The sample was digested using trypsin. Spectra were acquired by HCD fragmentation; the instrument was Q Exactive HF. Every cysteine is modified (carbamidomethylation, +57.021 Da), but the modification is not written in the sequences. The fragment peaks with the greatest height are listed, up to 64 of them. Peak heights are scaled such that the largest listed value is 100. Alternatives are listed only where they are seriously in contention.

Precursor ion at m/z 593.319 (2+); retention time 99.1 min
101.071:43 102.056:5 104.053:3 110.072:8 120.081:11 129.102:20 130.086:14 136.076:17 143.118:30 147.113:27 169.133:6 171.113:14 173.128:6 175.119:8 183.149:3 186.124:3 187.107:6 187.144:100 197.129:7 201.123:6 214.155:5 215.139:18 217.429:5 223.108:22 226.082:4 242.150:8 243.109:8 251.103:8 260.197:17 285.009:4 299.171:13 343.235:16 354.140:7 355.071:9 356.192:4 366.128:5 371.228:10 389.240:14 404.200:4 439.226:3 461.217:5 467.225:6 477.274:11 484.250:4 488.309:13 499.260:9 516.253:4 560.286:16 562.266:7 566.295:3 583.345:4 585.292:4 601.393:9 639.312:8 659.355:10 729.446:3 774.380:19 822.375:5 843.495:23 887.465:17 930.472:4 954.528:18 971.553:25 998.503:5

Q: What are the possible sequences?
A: GLQIDVGCPVK [0.99]

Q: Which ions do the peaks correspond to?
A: 147.113 is y1 +K, 343.235 is y3 +PV, 560.286 is y5 +GC, 659.355 is y6 +V, 774.380 is y7 +D, 887.465 is y8 +I, 171.113 is b2 +GL, 299.171 is b3 +Q, 129.102 is y1-H2O, 130.086 is y1-NH3, 998.503 is y9-NH3, 499.260 is y9-H2O²⁺, 143.118 is a2, 101.071 is immonium Q
Likely co-fragmented peptide: TLQNQLVELK (2+, m/z 593.35): 215.139 is b2, 260.197 is y2, 389.240 is y3, 488.309 is y4, 601.393 is y5, 729.446 is y6, 843.495 is y7, 971.553 is y8